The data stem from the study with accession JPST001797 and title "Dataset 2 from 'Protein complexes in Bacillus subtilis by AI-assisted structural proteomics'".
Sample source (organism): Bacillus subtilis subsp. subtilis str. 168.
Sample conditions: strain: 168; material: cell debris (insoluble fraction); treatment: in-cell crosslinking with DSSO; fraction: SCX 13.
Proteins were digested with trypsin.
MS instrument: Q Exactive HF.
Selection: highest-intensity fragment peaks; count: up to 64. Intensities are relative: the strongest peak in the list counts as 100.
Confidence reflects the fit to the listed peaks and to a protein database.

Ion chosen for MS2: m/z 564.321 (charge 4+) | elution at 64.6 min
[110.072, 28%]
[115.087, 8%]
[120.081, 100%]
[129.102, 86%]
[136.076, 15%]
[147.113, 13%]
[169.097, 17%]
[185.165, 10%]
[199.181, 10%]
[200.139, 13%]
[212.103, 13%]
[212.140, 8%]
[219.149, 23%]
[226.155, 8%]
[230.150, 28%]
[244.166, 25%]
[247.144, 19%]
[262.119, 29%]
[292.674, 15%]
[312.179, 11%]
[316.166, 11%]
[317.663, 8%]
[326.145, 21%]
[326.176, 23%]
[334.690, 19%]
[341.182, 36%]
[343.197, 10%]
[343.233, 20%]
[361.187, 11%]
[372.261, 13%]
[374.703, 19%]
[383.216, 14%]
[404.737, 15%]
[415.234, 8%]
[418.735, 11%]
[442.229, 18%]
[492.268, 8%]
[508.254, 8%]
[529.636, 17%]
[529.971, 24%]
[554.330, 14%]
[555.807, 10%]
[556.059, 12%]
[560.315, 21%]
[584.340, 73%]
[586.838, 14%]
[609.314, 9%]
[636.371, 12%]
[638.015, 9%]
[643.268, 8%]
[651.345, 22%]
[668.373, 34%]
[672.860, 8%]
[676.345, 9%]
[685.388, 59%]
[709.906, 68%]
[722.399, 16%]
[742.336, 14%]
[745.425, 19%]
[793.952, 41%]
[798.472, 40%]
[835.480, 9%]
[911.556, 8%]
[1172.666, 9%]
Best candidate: TKIPNNPAFVFNIITPDKPK (99%)
Mods: none
Calculated mass: 2253.2521 Da
Explained intensity: 83%
From protein: Cytochrome c biogenesis protein ResB (resB, P35161)
Taxon: Bacillus subtilis
Neutral mass: 2253.255 Da
Order not fixed by the main ion series: T1-K2, P4-N5, F11-N12, P16-D17
Peak assignments:
[110.072, 28%] <?>
[115.087, 8%] <?>
[120.081, 100%] <imm(F)>
[129.102, 86%] <y1-H2O>
[136.076, 15%] <?>
[147.113, 13%] <y1>
[169.097, 17%] <int PA>
[185.165, 10%] <?>
[199.181, 10%] <?>
[200.139, 13%] <?>
[212.103, 13%] <int PN>
[212.140, 8%] <b2-H2O>
[219.149, 23%] <int FV-CO>
[226.155, 8%] <y2-H2O>
[230.150, 28%] <b2>
[244.166, 25%] <y2>
[247.144, 19%] <int FV>
[262.119, 29%] <int FN>
[292.674, 15%] <y5++>
[312.179, 11%] <?>
[316.166, 11%] <int PAF>
[317.663, 8%] <?>
[326.145, 21%] <int PNN>
[326.176, 23%] <b6-NH3++>
[334.690, 19%] <b6++>
[341.182, 36%] <int PDK>
[343.197, 10%] <y6++>
[343.233, 20%] <b3>
[361.187, 11%] <int VFN>
[372.261, 13%] <y3>
[374.703, 19%] <b7-NH3++>
[383.216, 14%] <b7++>
[404.737, 15%] <?>
[415.234, 8%] <int PAFV>
[418.735, 11%] <b8++>
[442.229, 18%] <int TPDK>
[492.268, 8%] <b9++>
[508.254, 8%] <int FVFN>
[529.636, 17%] <y14+++>
[529.971, 24%] <y14+++ isotope>
[554.330, 14%] <b5>
[555.807, 10%] <?>
[556.059, 12%] <?>
[560.315, 21%] <?>
[584.340, 73%] <y5>
[586.838, 14%] <y10++>
[609.314, 9%] <?>
[636.371, 12%] <y11++>
[638.015, 9%] <y17+++>
[643.268, 8%] <?>
[651.345, 22%] <b6-NH3>
[668.373, 34%] <b6>
[672.860, 8%] <?>
[676.345, 9%] <int PAFVFN>
[685.388, 59%] <y6>
[709.906, 68%] <y12++>
[722.399, 16%] <?>
[742.336, 14%] <?>
[745.425, 19%] <y13++>
[793.952, 41%] <y14++>
[798.472, 40%] <y7>
[835.480, 9%] <?>
[911.556, 8%] <y8>
[1172.666, 9%] <y10>